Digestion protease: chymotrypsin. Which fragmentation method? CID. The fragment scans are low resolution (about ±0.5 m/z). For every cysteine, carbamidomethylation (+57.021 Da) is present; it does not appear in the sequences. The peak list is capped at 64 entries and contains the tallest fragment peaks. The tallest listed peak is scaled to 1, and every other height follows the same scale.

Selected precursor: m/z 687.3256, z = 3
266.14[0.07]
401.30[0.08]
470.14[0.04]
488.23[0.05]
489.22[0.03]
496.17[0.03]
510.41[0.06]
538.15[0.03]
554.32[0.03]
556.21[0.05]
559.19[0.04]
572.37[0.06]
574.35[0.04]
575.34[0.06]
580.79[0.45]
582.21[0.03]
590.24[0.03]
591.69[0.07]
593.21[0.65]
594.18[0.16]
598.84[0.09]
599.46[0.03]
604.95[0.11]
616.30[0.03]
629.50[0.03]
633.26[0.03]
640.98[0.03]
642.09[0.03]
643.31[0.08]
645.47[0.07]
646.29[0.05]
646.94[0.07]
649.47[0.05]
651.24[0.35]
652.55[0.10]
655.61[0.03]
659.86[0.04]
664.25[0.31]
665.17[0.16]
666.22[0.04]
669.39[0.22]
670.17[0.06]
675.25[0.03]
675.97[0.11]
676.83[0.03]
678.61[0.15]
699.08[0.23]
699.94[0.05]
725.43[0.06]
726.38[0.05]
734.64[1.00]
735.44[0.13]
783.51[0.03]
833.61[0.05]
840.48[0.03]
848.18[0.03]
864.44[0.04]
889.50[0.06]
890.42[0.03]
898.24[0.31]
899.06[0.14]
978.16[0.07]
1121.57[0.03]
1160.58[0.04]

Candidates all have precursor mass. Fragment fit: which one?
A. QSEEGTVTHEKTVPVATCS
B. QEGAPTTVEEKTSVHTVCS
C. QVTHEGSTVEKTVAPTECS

(C)
b and y ions matched to peaks: 5 for A, 6 for B and 16 for C.

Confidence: high
Annotation:
y2	266.14
y4	496.17
y5	593.21
y5 isotope	594.18
b11++	598.84
b12++	649.47
y6	664.25
y6 isotope	665.17
b13++	699.08
b14++	734.64
b16++	833.61
b8	840.48
y8	864.44
b17++	898.24
b18++	978.16
y10	1121.57